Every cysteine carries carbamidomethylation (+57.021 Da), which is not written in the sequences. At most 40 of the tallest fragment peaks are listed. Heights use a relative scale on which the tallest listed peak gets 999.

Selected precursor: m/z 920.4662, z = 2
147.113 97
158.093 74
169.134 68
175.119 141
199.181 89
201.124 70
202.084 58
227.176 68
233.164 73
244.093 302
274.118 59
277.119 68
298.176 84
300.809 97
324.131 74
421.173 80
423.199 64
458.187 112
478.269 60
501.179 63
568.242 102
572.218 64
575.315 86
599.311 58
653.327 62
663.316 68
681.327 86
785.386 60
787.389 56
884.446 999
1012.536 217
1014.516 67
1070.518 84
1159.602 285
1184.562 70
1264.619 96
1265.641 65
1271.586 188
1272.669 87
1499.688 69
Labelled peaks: 175.119: y1 +R, 575.315: y5, 787.389: y7 +PD, 884.446: y8 +P, 1012.536: y9 +K, 1159.602: y10 +F, 568.242: b5, 681.327: b6 +I, 1265.641: b11, 158.093: y1-17, 274.118: b3-18, 663.316: b6-18, 653.327: a6, 277.119: int FE, 421.173: int GSFE
Possible peptides:
#1 FGSFEIFKPPDELTGR [very likely, 90%]
Modifications: none
Calculated mass: 1838.9203 Da
Error: -1.3 ppm

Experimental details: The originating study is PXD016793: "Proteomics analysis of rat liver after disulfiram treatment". Biological source: Rattus norvegicus. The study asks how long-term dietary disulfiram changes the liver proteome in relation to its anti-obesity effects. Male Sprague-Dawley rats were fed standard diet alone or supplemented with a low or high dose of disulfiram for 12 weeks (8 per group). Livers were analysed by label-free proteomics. For digestion, trypsin was used. Instrument: Q Exactive, HCD.